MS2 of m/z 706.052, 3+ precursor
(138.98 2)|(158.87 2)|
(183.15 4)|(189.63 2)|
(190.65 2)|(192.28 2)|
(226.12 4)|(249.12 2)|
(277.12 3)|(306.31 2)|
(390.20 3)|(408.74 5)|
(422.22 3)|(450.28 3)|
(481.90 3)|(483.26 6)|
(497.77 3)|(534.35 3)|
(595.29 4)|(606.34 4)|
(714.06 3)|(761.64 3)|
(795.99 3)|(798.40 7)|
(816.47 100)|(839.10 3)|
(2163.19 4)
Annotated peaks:
m/z 606.34: y5+
m/z 816.47: y7+
m/z 408.74: y7++
m/z 277.12: b2+
m/z 390.20: b3+
m/z 249.12: a2+
m/z 226.12: internal PQ
m/z 483.26: internal PQSGI
ID: EFIPQSGISVEIPINGIFR
Certainty: 0.60
Runners-up: none in contention
Precursor neutral mass: 2115.134 Da

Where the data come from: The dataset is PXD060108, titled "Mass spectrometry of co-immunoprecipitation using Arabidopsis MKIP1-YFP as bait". Sample origin: Arabidopsis thaliana. Sample conditions: strain: Col-0; extract: anti-YFP co-immunoprecipitate. Protease: trypsin. The instrument was Q Exactive. Fragment peaks have been charge-reduced to 1+ wherever their charge could be determined.